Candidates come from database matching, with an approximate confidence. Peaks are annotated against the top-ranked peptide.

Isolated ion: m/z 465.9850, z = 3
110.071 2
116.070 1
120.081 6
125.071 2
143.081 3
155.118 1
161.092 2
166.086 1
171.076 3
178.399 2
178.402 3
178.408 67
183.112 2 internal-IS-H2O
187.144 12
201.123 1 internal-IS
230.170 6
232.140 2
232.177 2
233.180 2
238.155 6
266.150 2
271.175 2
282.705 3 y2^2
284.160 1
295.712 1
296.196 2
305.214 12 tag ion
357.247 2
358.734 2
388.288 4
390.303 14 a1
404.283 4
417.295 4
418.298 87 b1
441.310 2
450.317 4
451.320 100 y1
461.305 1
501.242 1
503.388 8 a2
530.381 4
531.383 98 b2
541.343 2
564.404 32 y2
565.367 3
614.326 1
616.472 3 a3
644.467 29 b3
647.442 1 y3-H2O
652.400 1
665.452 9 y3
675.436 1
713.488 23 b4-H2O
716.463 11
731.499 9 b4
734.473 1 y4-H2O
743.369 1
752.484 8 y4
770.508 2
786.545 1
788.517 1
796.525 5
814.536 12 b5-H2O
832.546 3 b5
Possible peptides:
1) [TMTpro]-LIISTLK[TMTpro], outside chance
2) [TMTpro]-LILSTLK[TMTpro], outside chance
3) [TMTpro]-LLISTLK[TMTpro], outside chance
4) [TMTpro]-ILLSTLK[TMTpro], outside chance
Observed mass: 1394.933 Da

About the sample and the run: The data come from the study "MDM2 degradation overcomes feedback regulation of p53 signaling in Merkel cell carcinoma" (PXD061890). The biological material was derived from Homo sapiens. The protease here was trypsin. Instrument: Orbitrap Fusion Lumos, HCD.